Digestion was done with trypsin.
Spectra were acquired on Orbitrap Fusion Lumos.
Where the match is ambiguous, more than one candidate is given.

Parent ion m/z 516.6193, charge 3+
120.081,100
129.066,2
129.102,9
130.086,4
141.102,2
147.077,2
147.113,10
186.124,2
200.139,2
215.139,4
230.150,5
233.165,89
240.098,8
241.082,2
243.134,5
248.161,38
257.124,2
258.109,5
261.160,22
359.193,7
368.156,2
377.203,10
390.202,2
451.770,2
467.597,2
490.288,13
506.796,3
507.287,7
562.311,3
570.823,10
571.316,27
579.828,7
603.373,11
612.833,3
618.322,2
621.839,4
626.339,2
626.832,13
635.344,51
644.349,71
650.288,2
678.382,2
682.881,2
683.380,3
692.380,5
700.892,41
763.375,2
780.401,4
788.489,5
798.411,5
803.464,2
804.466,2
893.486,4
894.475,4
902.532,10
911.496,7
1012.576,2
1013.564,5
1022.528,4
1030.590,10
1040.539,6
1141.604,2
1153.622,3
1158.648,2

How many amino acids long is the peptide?
12 residues.

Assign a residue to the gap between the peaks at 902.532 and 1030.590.
They sit 128.058 apart, and that matches glutamine (Q) (residue mass 128.059).

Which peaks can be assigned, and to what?
y1: 147.113
y2: 248.161
y3: 377.203
y4: 490.288
y5: 603.373
y6: 788.489
y7: 902.532
y7++: 451.770
y8: 1030.590
y9: 1158.648
y9++: 579.828
y10++: 644.349
y11++: 700.892
y11+++: 467.597
b2: 261.160
b3: 390.202
y1-H2O: 129.102
y1-NH3: 130.086
y2-H2O: 230.150
y3-H2O: 359.193
y8-H2O: 1012.576
y8-NH3: 1013.564
y8-H2O++: 506.796
y8-NH3++: 507.287
y9-H2O++: 570.823
y9-NH3++: 571.316
y10-H2O++: 635.344
a2: 233.165
LE-CO internal: 215.139
EQ-H2O internal: 240.098
LE internal: 243.134
QQ internal: 257.124
EQ internal: 258.109
F immonium: 120.081

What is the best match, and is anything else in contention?
FLEQQNK[Carbamidomethyl]LLETK
Estimated confidence: 90%
Close rivals: -